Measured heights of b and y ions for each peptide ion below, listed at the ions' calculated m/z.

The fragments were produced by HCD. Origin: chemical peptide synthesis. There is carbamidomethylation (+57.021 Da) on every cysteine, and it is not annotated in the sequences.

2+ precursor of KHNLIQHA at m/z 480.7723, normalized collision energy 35
m=227.114 i=999 = y2; m=266.161 i=186 = b2; m=355.172 i=146 = y3; m=380.204 i=47 = b3; m=416.725 i=891 = y7^2+; m=436.248 i=136 = b7^2+; m=468.257 i=188 = y4; m=493.288 i=70 = b4; m=581.341 i=150 = y5; m=695.383 i=446 = y6
m=734.431 i=285 = b6; m=832.442 i=206 = y7

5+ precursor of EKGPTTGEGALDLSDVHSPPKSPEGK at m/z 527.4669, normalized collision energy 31
m=147.113 i=102 = y1; m=204.134 i=206 = y2; m=215.618 i=27 = y4^2+; m=258.145 i=31 = b2; m=259.134 i=48 = y5^2+; m=315.166 i=47 = b3; m=371.708 i=25 = y7^2+; m=388.212 i=57 = y11^3+; m=412.219 i=43 = b4; m=420.235 i=87 = y8^2+
m=426.554 i=45 = y12^3+; m=429.204 i=25 = b9^2+; m=430.230 i=227 = y4; m=455.565 i=147 = y13^3+; m=463.751 i=81 = y9^2+; m=493.260 i=222 = y14^3+; m=513.267 i=103 = b5; m=517.262 i=167 = y5; m=521.264 i=28 = b11^2+; m=531.602 i=347 = y15^3+
m=532.280 i=297 = y10^2+; m=569.297 i=248 = y16^3+; m=581.814 i=186 = y11^2+; m=611.983 i=74 = y18^3+; m=614.314 i=87 = b6; m=635.320 i=95 = b13^2+; m=639.328 i=255 = y12^2+; m=671.336 i=80 = b7; m=678.836 i=36 = b14^2+; m=682.844 i=999 = y13^2+
m=739.386 i=603 = y14^2+; m=742.409 i=60 = y7; m=796.899 i=830 = y15^2+; m=800.378 i=44 = b8; m=839.462 i=324 = y8; m=853.441 i=222 = y16^2+; m=857.400 i=50 = b9; m=917.471 i=74 = y18^2+; m=926.494 i=141 = y9; m=928.437 i=63 = b10
m=1063.553 i=34 = y10

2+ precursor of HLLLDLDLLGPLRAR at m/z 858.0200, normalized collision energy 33
m=175.119 i=536 = y1; m=246.156 i=94 = y2; m=251.150 i=999 = b2; m=364.234 i=370 = b3; m=448.295 i=111 = y8^2+; m=477.318 i=203 = b4; m=562.351 i=414 = y10^2+; m=592.345 i=503 = b5; m=669.415 i=167 = y6; m=705.429 i=113 = b6
m=732.948 i=360 = y13^2+; m=789.490 i=196 = y14^2+; m=820.456 i=620 = b7; m=895.584 i=934 = y8; m=1123.695 i=450 = y10; m=1464.890 i=164 = y13

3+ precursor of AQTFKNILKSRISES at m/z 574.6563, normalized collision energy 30
m=106.050 i=83 = y1; m=200.103 i=329 = b2; m=301.151 i=52 = b3; m=322.124 i=6 = y3; m=345.682 i=8 = b6^2+; m=402.224 i=17 = b7^2+; m=403.722 i=60 = y7^2+; m=448.219 i=8 = b4; m=460.264 i=41 = y8^2+; m=516.806 i=8 = y9^2+
m=573.828 i=47 = y10^2+; m=591.310 i=30 = y5; m=637.875 i=146 = y11^2+; m=644.380 i=15 = b11^2+; m=678.342 i=235 = y6; m=690.357 i=67 = b6; m=700.922 i=20 = b12^2+; m=711.409 i=212 = y12^2+; m=744.438 i=29 = b13^2+; m=761.933 i=999 = y13^2+
m=803.441 i=98 = b7; m=806.437 i=321 = y7; m=808.960 i=53 = b14^2+; m=825.962 i=17 = y14^2+; m=916.525 i=21 = b8; m=919.521 i=112 = y8; m=1032.605 i=24 = y9; m=1146.648 i=38 = y10; m=1274.743 i=6 = y11

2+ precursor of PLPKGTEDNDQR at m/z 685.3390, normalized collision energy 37
m=175.119 i=71 = y1; m=211.144 i=135 = b2; m=303.178 i=863 = y2; m=531.744 i=227 = y9^2+; m=532.247 i=313 = y4; m=580.271 i=389 = y10^2+; m=636.813 i=52 = y11^2+; m=647.274 i=82 = y5; m=776.317 i=83 = y6; m=877.365 i=124 = y7
m=934.386 i=999 = y8; m=1062.481 i=165 = y9; m=1159.534 i=446 = y10

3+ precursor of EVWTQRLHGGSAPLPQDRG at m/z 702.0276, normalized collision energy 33
m=229.118 i=185 = b2; m=232.140 i=256 = y2; m=286.643 i=134 = y5^2+; m=391.711 i=109 = y7^2+; m=415.198 i=31 = b3; m=475.226 i=41 = y4; m=525.778 i=77 = b8^2+; m=554.288 i=83 = b9^2+; m=572.279 i=849 = y5; m=582.799 i=85 = b10^2+
m=596.297 i=115 = y12^2+; m=626.315 i=193 = b11^2+; m=652.839 i=246 = y13^2+; m=661.834 i=134 = b12^2+; m=685.363 i=125 = y6; m=710.360 i=43 = b13^2+; m=730.889 i=75 = y14^2+; m=782.416 i=999 = y7; m=794.919 i=176 = y15^2+; m=800.405 i=100 = b6
m=845.443 i=663 = y16^2+; m=853.453 i=160 = y8; m=913.489 i=106 = b7; m=938.482 i=995 = y17^2+; m=940.485 i=100 = y9; m=988.016 i=60 = y18^2+; m=997.506 i=126 = y10; m=1054.528 i=385 = y11; m=1191.587 i=88 = y12; m=1304.671 i=51 = y13
m=1322.660 i=45 = b12

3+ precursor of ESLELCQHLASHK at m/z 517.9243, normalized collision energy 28
m=147.113 i=73 = y1; m=217.082 i=66 = b2; m=330.166 i=13 = b3; m=346.696 i=19 = y6^2+; m=371.204 i=30 = y3; m=410.725 i=35 = y7^2+; m=442.241 i=38 = y4; m=459.209 i=10 = b4; m=490.740 i=589 = y8^2+; m=547.282 i=999 = y9^2+
m=555.325 i=40 = y5; m=591.285 i=14 = b10^2+; m=611.803 i=639 = y10^2+; m=668.346 i=236 = y11^2+; m=692.384 i=52 = y6; m=711.862 i=91 = y12^2+; m=820.442 i=31 = y7; m=980.473 i=18 = y8

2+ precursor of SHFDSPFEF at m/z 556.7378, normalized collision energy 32
m=166.086 i=988 = y1; m=225.098 i=352 = b2; m=287.616 i=28 = b5^2+; m=295.129 i=64 = y2; m=336.143 i=182 = b6^2+; m=372.167 i=222 = b3; m=409.677 i=16 = b7^2+; m=474.198 i=16 = b8^2+; m=487.194 i=230 = b4; m=539.250 i=20 = y4
m=574.226 i=999 = b5; m=626.282 i=6 = y5; m=671.278 i=189 = b6; m=818.347 i=453 = b7; m=947.389 i=233 = b8

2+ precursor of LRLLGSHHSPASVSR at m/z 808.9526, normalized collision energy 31
m=175.119 i=999 = y1; m=262.151 i=180 = y2; m=270.192 i=437 = b2; m=361.219 i=122 = y3; m=448.251 i=153 = y4; m=489.249 i=202 = y9^2+; m=501.286 i=196 = b9^2+; m=519.289 i=160 = y5; m=561.276 i=161 = y11^2+; m=585.331 i=194 = b11^2+
m=616.341 i=504 = y6; m=617.818 i=205 = y12^2+; m=628.847 i=185 = b12^2+; m=640.414 i=213 = b6; m=674.360 i=318 = y13^2+; m=678.381 i=138 = b13^2+; m=703.373 i=473 = y7; m=721.897 i=222 = b14^2+; m=777.473 i=156 = b7; m=840.432 i=494 = y8
m=914.532 i=320 = b8; m=977.491 i=325 = y9; m=1001.564 i=469 = b9; m=1064.523 i=142 = y10; m=1121.545 i=363 = y11; m=1169.654 i=143 = b11; m=1234.629 i=153 = y12; m=1347.713 i=442 = y13; m=1442.786 i=300 = b14

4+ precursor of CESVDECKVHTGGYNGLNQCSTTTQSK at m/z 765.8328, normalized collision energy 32
m=147.113 i=195 = y1; m=234.145 i=450 = y2; m=290.081 i=765 = b2; m=362.203 i=229 = y3; m=377.113 i=590 = b3; m=449.189 i=95 = b11^3+; m=463.251 i=508 = y4; m=564.299 i=418 = y5; m=577.759 i=72 = y10^2+; m=591.208 i=130 = b5
m=665.346 i=466 = y6; m=730.301 i=155 = b13^2+; m=752.378 i=999 = y7; m=799.328 i=104 = b21^3+; m=897.365 i=256 = b16^2+; m=912.409 i=642 = y8; m=1040.468 i=125 = y9; m=1154.511 i=136 = y10

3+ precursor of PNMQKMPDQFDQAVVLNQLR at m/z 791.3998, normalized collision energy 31
m=175.119 i=128 = y1; m=212.103 i=365 = b2; m=288.203 i=46 = y2; m=343.143 i=136 = b3; m=414.199 i=16 = b7^2+; m=416.262 i=55 = y3; m=471.202 i=173 = b4; m=471.712 i=20 = b8^2+; m=530.305 i=342 = y4; m=535.742 i=34 = b9^2+
m=599.297 i=126 = b5; m=609.276 i=19 = b10^2+; m=643.389 i=580 = y5; m=666.789 i=161 = b11^2+; m=730.337 i=220 = b6; m=730.818 i=82 = b12^2+; m=742.457 i=999 = y6; m=766.337 i=136 = b13^2+; m=821.931 i=61 = y14^2+; m=841.525 i=749 = y7
m=887.451 i=16 = y15^2+; m=912.562 i=552 = y8; m=942.417 i=50 = b8; m=951.499 i=47 = y16^2+; m=1040.621 i=232 = y9; m=1070.476 i=67 = b9; m=1081.048 i=16 = y18^2+; m=1138.070 i=14 = y19^2+; m=1155.648 i=221 = y10; m=1217.544 i=34 = b10
m=1302.716 i=85 = y11; m=1332.571 i=40 = b11; m=1430.775 i=17 = y12; m=1642.855 i=20 = y14

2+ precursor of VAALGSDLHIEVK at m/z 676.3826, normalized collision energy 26
m=147.113 i=178 = y1; m=171.113 i=318 = b2; m=242.150 i=622 = b3; m=246.181 i=143 = y2; m=355.234 i=97 = b4; m=375.224 i=76 = y3; m=488.308 i=92 = y4; m=499.269 i=61 = y9^2+; m=555.811 i=210 = y10^2+; m=591.330 i=585 = y11^2+
m=626.848 i=343 = y12^2+; m=864.457 i=76 = b9; m=940.510 i=197 = y8; m=977.541 i=91 = b10; m=997.531 i=999 = y9; m=1106.584 i=118 = b11; m=1110.615 i=195 = y10; m=1181.652 i=190 = y11; m=1205.652 i=68 = b12

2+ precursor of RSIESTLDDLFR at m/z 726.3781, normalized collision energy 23
m=175.119 i=255 = y1; m=322.187 i=64 = y2; m=435.271 i=997 = y3; m=486.267 i=218 = b4; m=550.298 i=991 = y4; m=902.458 i=991 = b8; m=966.489 i=174 = y8; m=1017.485 i=999 = b9; m=1130.569 i=160 = b10; m=1277.637 i=192 = b11
m=1295.648 i=132 = y11

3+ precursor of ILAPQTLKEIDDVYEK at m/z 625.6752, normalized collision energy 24
m=147.113 i=9 = y1; m=227.175 i=245 = b2; m=298.213 i=59 = b3; m=439.219 i=18 = y3; m=538.287 i=18 = y4; m=569.785 i=6 = y9^2+; m=653.314 i=26 = y5; m=740.880 i=18 = y12^2+; m=768.341 i=22 = y6; m=789.406 i=476 = y13^2+
m=824.925 i=999 = y14^2+; m=881.467 i=327 = y15^2+; m=1010.468 i=17 = y8; m=1138.563 i=16 = y9